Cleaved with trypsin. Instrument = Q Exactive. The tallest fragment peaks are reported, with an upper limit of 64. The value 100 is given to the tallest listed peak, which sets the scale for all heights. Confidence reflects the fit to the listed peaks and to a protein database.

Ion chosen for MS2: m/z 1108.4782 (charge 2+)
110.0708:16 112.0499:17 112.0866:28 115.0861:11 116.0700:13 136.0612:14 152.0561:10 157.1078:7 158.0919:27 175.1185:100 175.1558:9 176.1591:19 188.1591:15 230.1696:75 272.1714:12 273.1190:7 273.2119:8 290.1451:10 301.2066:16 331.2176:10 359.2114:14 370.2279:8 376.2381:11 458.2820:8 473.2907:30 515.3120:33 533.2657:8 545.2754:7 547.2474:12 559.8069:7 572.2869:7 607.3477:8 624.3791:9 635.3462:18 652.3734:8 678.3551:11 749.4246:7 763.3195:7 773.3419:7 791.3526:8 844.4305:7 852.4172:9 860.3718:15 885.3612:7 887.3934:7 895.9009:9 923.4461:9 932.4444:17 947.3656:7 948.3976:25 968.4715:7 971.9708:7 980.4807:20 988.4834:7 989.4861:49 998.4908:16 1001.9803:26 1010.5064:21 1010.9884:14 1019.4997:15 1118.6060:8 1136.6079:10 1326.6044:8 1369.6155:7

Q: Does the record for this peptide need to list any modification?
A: Yes, the peptide has a TMT 6/10/11-plex tag on the N-terminus, phosphorylation on S5 and phosphorylation on S8.

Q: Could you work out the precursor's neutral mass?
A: A neutral mass of 2214.942 Da follows from (m/z − 1.00728) × 2.

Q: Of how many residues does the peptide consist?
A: Length: 14 residues.

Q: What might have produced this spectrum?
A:
  (tmt)-ERHPS(ph)WRS(ph)EETQER [95%]

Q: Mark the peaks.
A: 175.1185 -> y1 | 533.2657 -> y4 | 791.3526 -> y6 | 359.2114 -> b1 | 515.3120 -> b2 | 652.3734 -> b3 | 749.4246 -> b4 | 157.1078 -> y1-H2O | 158.0919 -> y1-NH3 | 773.3419 -> y6-H2O | 860.3718 -> y7-H3PO4 | 635.3462 -> b3-NH3 | 331.2176 -> a1 | 624.3791 -> a3 | 110.0708 -> imm H | 112.0866 -> imm R-NH3 | 230.1696 -> intact tag

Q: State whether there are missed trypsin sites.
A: 2 found, after R2 and R7.

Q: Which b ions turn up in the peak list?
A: b1, b2, b3 and b4.

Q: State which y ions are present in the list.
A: y1, y4 and y6.

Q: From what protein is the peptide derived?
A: Eukaryotic translation initiation factor 4B (EIF4B, P23588), residues 402 to 415.